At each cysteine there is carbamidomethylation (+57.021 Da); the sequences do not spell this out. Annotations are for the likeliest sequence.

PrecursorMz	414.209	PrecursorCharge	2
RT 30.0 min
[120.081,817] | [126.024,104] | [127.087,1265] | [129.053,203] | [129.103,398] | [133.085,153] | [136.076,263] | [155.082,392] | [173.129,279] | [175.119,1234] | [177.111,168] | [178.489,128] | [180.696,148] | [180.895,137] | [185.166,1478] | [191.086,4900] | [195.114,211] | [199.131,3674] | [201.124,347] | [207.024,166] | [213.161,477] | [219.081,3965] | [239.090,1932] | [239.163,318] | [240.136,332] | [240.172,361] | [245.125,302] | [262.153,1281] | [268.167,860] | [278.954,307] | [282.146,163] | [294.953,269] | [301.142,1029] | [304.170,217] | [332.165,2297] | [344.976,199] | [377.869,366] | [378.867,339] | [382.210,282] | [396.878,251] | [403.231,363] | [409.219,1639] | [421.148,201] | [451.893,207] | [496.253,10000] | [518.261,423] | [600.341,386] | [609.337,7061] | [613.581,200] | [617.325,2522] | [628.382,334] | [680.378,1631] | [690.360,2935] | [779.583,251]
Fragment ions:
175.119,y(1) +R
262.153,y(2) +S
409.219,y(3) +F
496.253,y(4) +S
609.337,y(5) +L
680.378,y(6) +A
219.081,b(2) +M(ox)A
332.165,b(3) +L
245.125,y(2)-NH3
155.082,b(2)-CH4SO
268.167,b(3)-CH4SO
191.086,a(2)
304.170,a(3)
382.210,precursor-CH4SO++
173.129,int. LS-CO
201.124,int. LS
120.081,immonium F
Likeliest peptide: M(ox)ALSFSR
Match probability: 99%
Not ruled out: n/a
Formula: C35H58N10O11S | Monoisotopic mass: 826.4007 Da | Matched intensity: 62% | Protein match: Regulator of G-protein signaling 9 (RGS9, O75916) | Protein positions: 578-584

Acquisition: Species: Homo sapiens. Proteins were proteolysed with trypsin. Fragmentation type: HCD.